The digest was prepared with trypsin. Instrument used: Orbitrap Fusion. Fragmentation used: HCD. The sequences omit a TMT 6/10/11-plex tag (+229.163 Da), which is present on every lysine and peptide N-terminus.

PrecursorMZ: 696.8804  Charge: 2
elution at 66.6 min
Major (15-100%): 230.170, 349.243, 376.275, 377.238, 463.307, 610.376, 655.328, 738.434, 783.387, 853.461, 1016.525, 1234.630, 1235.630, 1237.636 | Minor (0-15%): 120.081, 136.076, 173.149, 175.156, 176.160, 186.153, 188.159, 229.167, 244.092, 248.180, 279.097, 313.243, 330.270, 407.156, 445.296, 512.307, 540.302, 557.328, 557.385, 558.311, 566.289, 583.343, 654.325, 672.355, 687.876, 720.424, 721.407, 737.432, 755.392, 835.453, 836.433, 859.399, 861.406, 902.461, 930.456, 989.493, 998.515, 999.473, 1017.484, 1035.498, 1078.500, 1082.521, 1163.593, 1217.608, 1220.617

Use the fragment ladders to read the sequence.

The neutral mass of the precursor (m/z 696.8804, 2+) is 1391.746 Da.

Stepping through the y ions from the C-terminus, beginning from water plus a proton (19.018):
y1 376.275: +357.257 = K(+229.16)
y2 463.307: +87.032 = S
y3 610.376: +147.069 = F
y4 738.434: +128.058 = Q
y5 853.461: +115.027 = D
y6 1016.525: +163.064 = Y
From the last y ion up to MH+: 376.23 = F with the terminal +229.16

Start at 1.007 (a proton) and follow the b series from the N-terminus:
b1 377.238: +376.231 = F with the terminal +229.16
b2 540.302: +163.064 = Y
b3 655.328: +115.026 = D
b4 783.387: +128.059 = Q
b5 930.456: +147.069 = F
b6 1017.484: +87.028 = S
From: last b ion; to: whole peptide (MH+ - H2O); difference: 357.26 = K(+229.16)

With a calculated mass of 1391.749 Da, FYDQFSK is the matched peptide.

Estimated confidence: very high, 99%
Identified fragments: {"y1": 376.275, "y2": 463.307, "y3": 610.376, "y4": 738.434, "y5": 853.461, "y6": 1016.525, "b1": 377.238, "b2": 540.302, "b3": 655.328, "b4": 783.387, "b5": 930.456, "b6": 1017.484, "y2-H2O": 445.296, "y4-H2O": 720.424, "y4-NH3": 721.407, "y5-H2O": 835.453, "y5-NH3": 836.433, "y6-H2O": 998.515, "b6-H2O": 999.473, "a1": 349.243, "a2": 512.307, "a4": 755.392, "a5": 902.461, "a6": 989.493, "precursor-H2O++": 687.876, "int. DQ": 244.092, "int. YD": 279.097, "int. YDQ": 407.156, "imm(F)": 120.081, "imm(Y)": 136.076, "intact tag": 230.170}